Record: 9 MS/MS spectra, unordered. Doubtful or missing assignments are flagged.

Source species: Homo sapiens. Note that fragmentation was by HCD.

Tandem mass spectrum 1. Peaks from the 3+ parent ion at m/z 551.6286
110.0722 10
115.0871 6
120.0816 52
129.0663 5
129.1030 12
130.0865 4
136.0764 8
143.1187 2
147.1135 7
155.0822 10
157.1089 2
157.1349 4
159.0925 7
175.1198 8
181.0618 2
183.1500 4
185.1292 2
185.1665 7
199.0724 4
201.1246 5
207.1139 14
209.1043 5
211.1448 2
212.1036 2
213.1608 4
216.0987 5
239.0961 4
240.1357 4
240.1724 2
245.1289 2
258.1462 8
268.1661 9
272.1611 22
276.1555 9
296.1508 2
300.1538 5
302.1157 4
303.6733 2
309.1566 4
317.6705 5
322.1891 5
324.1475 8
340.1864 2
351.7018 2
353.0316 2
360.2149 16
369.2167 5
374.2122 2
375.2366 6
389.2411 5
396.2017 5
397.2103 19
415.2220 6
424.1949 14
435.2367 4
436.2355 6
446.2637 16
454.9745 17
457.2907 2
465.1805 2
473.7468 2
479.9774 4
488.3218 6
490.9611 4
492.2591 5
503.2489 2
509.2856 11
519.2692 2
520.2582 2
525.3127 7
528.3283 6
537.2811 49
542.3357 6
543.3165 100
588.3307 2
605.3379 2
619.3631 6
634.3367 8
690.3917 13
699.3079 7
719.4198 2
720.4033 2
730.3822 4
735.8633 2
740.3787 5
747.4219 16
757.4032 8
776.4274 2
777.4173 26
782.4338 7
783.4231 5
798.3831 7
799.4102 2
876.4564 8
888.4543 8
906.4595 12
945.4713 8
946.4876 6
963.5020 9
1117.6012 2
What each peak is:
* 147.1135 = y1
* 276.1555 = y2
* 389.2411 = y3
* 446.2637 = y4
* 543.3165 = y5
* 272.1611 = y5^2
* 690.3917 = y6
* 777.4173 = y7
* 906.4595 = y8
* 216.0987 = b2
* 424.1949 = b4
* 537.2811 = b5
* 634.3367 = b6
* 317.6705 = b6^2
* 747.4219 = b7
* 374.2122 = b7^2
* 876.4564 = b8
* 963.5020 = b9
* 129.1030 = y1-H2O
* 130.0865 = y1-NH3
* 258.1462 = y2-H2O
* 888.4543 = y8-H2O
* 199.0724 = b2-NH3
* 519.2692 = b5-H2O
* 520.2582 = b5-NH3
* 309.1566 = b6-NH3^2
* 396.2017 = a4
* 509.2856 = a5
* 719.4198 = a7
* 155.0822 = int. PG
* 183.1500 = int. LP-CO
* 209.1043 = int. AH
* 211.1448 = int. LP
* 245.1289 = int. FP
* 268.1661 = int. PGI
* 322.1891 = int. AHL
* 340.1864 = int. PLE
* 397.2103 = int. PGIE
* 436.2355 = int. NAHL
* 110.0722 = immonium H
* 120.0816 = immonium F
Ranking:
  TNAHLPLESFPGIEK (99%)
Source protein: Flavin-containing monooxygenase 5 (FMO5, P49326) | Protein positions: 152-166 | Stretches of unproven order: T1-N2, A3-H4

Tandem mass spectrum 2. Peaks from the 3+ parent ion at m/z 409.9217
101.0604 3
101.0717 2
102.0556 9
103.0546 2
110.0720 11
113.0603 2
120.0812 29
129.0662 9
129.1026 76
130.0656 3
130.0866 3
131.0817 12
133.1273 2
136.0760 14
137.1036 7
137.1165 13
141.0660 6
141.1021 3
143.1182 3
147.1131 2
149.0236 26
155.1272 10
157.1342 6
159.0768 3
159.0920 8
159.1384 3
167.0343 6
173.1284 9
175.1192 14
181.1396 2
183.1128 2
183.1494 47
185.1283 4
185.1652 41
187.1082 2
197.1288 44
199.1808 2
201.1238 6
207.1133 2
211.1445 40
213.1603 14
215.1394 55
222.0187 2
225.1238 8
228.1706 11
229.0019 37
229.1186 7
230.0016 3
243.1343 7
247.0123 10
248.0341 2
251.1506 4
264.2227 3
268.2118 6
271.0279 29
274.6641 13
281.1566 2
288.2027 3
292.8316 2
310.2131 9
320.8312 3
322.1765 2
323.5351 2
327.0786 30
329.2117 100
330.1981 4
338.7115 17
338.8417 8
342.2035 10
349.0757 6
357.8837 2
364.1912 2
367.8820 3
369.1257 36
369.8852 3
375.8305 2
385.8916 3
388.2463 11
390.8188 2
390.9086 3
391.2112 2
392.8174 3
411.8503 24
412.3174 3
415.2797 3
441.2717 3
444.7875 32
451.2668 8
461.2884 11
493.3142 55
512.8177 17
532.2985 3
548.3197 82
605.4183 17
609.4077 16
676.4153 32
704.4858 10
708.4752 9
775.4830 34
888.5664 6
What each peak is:
* 175.1192 = y1
* 288.2027 = y2
* 451.2668 = y3
* 548.3197 = y4
* 274.6641 = y4^2
* 676.4153 = y5
* 338.7115 = y5^2
* 775.4830 = y6
* 388.2463 = y6^2
* 888.5664 = y7
* 444.7875 = y7^2
* 493.3142 = y8^2
* 329.2117 = y8^3
* 243.1343 = b2
* 330.1981 = y5-NH3^2
* 225.1238 = b2-H2O
* 322.1765 = b3-H2O
* 102.0556 = a1
* 215.1394 = a2
* 310.2131 = int. PLV
* 136.0760 = immonium Y
Ranking:
  Q[Deamidated]LPLVKPYLR (99%)
Stretches of unproven order: Q1-L2

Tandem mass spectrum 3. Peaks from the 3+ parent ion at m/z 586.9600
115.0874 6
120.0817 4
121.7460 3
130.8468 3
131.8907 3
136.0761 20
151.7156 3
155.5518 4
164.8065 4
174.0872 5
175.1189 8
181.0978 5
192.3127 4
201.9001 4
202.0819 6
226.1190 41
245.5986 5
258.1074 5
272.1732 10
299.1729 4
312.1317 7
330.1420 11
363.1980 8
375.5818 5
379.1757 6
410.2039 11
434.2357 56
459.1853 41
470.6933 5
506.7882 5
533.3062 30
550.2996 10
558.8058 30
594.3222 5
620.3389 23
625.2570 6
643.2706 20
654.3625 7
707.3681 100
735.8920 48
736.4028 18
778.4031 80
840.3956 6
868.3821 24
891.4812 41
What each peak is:
* 175.1189 = y1
* 363.1980 = y3
* 434.2357 = y4
* 533.3062 = y5
* 620.3389 = y6
* 707.3681 = y7
* 778.4031 = y8
* 891.4812 = y9
* 558.8058 = y11^2
* 202.0819 = b2
* 330.1420 = b3
* 459.1853 = b4
* 643.2706 = b6
* 868.3821 = b8
* 550.2996 = y11-NH3^2
* 312.1317 = b3-H2O
* 625.2570 = b6-H2O
* 174.0872 = a2
* 226.1190 = int. PQ
* 258.1074 = int. QE
* 410.2039 = int. PSPQ
* 594.3222 = int. PSPQLA
Ranking:
  NSQEPSPQLASSVASTR (99%)
Source protein: PDZ and LIM domain protein 5 (PDLIM5, Q96HC4) | Protein positions: 308-324 | Stretches of unproven order: N1-S2, P5-S6, P7-Q8, S15-T16

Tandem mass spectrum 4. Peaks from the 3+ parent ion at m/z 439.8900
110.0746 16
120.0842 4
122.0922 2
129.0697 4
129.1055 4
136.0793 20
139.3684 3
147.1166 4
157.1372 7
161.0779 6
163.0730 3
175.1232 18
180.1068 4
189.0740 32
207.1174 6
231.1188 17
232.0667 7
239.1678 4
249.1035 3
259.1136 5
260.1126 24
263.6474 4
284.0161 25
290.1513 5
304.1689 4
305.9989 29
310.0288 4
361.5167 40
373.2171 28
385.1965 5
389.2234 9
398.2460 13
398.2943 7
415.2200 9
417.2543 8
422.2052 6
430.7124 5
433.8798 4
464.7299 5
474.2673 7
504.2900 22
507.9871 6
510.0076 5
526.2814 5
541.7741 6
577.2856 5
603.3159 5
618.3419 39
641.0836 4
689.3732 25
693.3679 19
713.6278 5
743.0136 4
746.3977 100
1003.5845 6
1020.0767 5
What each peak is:
* 433.8798 = p-H2O^3
Ranking:
  [Acetyl]-LERMGANSLER (60%)

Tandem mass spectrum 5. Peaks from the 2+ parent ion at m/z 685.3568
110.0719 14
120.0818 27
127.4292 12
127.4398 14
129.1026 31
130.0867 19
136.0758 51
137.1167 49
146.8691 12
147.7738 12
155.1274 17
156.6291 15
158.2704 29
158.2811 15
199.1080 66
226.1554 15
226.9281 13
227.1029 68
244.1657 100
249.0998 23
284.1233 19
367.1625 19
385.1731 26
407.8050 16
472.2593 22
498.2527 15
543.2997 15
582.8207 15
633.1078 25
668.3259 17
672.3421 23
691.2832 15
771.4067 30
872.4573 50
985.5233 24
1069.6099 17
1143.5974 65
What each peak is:
* 244.1657 = y2
* 472.2593 = y4
* 543.2997 = y5
* 672.3421 = y6
* 771.4067 = y7
* 872.4573 = y8
* 985.5233 = y9
* 1143.5974 = y11
* 227.1029 = b2
* 284.1233 = b3
* 385.1731 = b4
* 498.2527 = b5
* 129.1026 = y1-H2O
* 130.0867 = y1-NH3
* 226.1554 = y2-H2O
* 367.1625 = b4-H2O
* 199.1080 = a2
Ranking:
  PEGTLTVEAPMPK (99%)
Source protein: Heat shock protein beta-1 (HSPB1, P04792) | Protein positions: 159-171 | Stretches of unproven order: P1-E2, P10-M11, P12-K13

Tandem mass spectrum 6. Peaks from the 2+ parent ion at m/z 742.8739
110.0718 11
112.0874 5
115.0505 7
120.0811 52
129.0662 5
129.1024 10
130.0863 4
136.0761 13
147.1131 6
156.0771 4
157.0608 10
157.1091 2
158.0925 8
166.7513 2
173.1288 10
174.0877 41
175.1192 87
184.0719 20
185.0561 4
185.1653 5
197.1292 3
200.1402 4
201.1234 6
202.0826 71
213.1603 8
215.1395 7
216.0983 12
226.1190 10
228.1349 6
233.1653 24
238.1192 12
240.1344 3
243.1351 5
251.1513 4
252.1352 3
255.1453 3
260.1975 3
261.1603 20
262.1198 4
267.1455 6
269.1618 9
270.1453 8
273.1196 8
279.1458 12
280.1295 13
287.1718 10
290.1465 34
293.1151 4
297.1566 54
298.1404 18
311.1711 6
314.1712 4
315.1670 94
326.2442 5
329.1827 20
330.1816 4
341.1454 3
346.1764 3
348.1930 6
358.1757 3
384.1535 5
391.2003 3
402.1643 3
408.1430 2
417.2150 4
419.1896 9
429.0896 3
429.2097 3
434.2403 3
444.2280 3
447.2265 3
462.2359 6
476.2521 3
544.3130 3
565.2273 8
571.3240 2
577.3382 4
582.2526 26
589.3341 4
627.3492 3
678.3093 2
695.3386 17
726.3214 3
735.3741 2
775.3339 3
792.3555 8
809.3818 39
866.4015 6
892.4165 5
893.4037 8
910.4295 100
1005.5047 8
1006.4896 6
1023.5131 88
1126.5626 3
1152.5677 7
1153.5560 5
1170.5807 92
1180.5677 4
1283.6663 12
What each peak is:
* 175.1192 = y1
* 290.1465 = y2
* 419.1896 = y3
* 582.2526 = y4
* 695.3386 = y5
* 809.3818 = y6
* 910.4295 = y7
* 1023.5131 = y8
* 1170.5807 = y9
* 1283.6663 = y10
* 202.0826 = b2
* 315.1670 = b3
* 462.2359 = b4
* 157.1091 = y1-H2O
* 158.0925 = y1-NH3
* 273.1196 = y2-NH3
* 402.1643 = y3-NH3
* 565.2273 = y4-NH3
* 678.3093 = y5-NH3
* 792.3555 = y6-NH3
* 892.4165 = y7-H2O
* 893.4037 = y7-NH3
* 1005.5047 = y8-H2O
* 1006.4896 = y8-NH3
* 1152.5677 = y9-H2O
* 1153.5560 = y9-NH3
* 184.0719 = b2-H2O
* 185.0561 = b2-NH3
* 297.1566 = b3-H2O
* 298.1404 = b3-NH3
* 444.2280 = b4-H2O
* 174.0877 = a2
* 287.1718 = a3
* 434.2403 = a4
* 173.1288 = int. SL-CO
* 197.1292 = int. LT-H2O
* 200.1402 = int. NL-CO
* 201.1234 = int. SL
* 215.1395 = int. LT
* 216.0983 = int. TN
* 228.1349 = int. NL
* 233.1653 = int. LF-CO
* 261.1603 = int. LF
* 293.1151 = int. YE
* 311.1711 = int. LTN-H2O
* 329.1827 = int. LTN
* 330.1816 = int. SLF-H2O
* 348.1930 = int. SLF
* 391.2003 = int. NLY
* 408.1430 = int. YED
* 476.2521 = int. FLTN
* 112.0874 = immonium R-NH3
* 120.0811 = immonium F
* 136.0761 = immonium Y
Ranking:
  NSLFLTNLYEDR (99%)
Source protein: Septin-1 (SEPTIN1, Q8WYJ6) | Protein positions: 48-59 | Stretches of unproven order: N1-S2

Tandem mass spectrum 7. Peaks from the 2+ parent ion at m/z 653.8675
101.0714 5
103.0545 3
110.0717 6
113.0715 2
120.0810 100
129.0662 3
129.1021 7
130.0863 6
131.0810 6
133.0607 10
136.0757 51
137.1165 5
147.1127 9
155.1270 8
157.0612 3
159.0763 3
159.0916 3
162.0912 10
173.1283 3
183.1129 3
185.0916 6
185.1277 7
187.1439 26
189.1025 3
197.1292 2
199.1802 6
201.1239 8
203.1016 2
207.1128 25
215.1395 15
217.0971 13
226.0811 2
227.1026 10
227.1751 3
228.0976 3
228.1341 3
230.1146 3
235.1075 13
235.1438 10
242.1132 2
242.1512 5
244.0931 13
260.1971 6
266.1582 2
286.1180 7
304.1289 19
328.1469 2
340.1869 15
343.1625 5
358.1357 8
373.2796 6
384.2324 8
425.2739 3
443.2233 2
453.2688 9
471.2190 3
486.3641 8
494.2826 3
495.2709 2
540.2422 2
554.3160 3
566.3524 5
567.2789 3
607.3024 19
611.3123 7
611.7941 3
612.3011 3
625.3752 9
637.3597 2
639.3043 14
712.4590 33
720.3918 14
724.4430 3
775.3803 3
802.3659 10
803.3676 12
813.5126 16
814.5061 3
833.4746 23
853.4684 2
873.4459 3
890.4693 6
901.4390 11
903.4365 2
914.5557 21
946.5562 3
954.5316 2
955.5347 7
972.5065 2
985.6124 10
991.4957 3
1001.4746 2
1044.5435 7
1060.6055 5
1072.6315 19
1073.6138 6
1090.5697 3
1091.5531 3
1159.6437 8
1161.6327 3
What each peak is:
* 147.1127 = y1
* 260.1971 = y2
* 373.2796 = y3
* 486.3641 = y4
* 712.4590 = y6
* 813.5126 = y7
* 914.5557 = y8
* 1072.6315 = y10
* 235.1075 = b2
* 129.1021 = y1-H2O
* 130.0863 = y1-NH3
* 217.0971 = b2-H2O
* 304.1289 = b3-H2O
* 207.1128 = a2
* 340.1869 = int. PEL
* 453.2688 = int. PELL
* 566.3524 = int. PELLL
* 120.0810 = immonium F
Ranking:
  FSSATTPELLLK (99%)
Source protein: Cytoplasmic dynein 1 heavy chain 1 (DYNC1H1, Q14204) | Protein positions: 2622-2633 | Stretches of unproven order: F1-S2, S3-A4, P7-E8

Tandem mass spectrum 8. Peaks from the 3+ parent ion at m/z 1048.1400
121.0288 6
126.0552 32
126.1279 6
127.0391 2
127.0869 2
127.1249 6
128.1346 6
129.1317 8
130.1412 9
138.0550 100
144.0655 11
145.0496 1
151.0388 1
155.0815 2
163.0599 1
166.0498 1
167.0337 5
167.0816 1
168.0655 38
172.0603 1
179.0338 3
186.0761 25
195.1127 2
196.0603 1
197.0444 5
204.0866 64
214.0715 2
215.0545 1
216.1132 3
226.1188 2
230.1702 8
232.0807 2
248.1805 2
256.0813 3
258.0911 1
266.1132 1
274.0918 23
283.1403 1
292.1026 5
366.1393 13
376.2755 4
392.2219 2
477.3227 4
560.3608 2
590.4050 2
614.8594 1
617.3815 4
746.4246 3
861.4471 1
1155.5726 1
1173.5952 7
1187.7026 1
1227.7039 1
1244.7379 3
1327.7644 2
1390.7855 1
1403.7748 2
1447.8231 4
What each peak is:
* 1447.8231 = y14
Ranking:
  DAIEDDSEEESSEEEYVLKAKQGPSTAGK via the M+1 peak (35%)
  DAIEDDSEEESSEEEYVLKAKQ[Deamidated]GPSTAGK (20%)
  TEM[Oxidation]GPPPSPASTC[Carbamidomethyl]SDASSIASSASMPYKRR (5%)

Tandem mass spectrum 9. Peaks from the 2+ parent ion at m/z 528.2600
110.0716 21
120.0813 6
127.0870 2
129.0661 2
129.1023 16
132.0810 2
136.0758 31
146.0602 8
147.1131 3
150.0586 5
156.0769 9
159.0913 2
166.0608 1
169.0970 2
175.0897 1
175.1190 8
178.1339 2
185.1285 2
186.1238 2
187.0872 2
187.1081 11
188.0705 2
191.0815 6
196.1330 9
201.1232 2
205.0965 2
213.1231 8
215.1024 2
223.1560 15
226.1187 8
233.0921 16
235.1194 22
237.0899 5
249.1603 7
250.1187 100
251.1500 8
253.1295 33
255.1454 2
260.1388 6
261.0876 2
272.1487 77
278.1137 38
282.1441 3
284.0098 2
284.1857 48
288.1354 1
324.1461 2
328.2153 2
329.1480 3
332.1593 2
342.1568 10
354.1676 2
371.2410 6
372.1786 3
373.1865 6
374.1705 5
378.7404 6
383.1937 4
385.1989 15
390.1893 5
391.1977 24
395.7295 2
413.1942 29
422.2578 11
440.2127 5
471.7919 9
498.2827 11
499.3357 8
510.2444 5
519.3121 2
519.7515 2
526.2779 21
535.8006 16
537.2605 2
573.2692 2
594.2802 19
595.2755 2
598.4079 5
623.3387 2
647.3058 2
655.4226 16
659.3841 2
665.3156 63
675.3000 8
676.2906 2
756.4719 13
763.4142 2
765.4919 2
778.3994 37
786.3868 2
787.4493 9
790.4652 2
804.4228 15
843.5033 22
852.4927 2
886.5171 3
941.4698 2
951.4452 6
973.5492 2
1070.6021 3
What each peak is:
* 156.0769 = y1
* 253.1295 = y2
* 390.1893 = y3
* 537.2605 = y4
* 594.2802 = y5
* 665.3156 = y6
* 778.3994 = y7
* 941.4698 = y8
* 278.1137 = b2
* 391.1977 = b3
* 235.1194 = y2-H2O
* 372.1786 = y3-H2O
* 261.0876 = b2-NH3
* 373.1865 = b3-H2O
* 374.1705 = b3-NH3
* 250.1187 = a2
* 342.1568 = int. GFH
* 413.1942 = int. AGFH
* 110.0716 = immonium H
* 120.0813 = immonium F
* 136.0758 = immonium Y
Ranking:
  NYIAGFHPH (99%)
Source protein: 2-acylglycerol O-acyltransferase 2 (MOGAT2, Q3SYC2) | Protein positions: 102-110 | Stretches of unproven order: none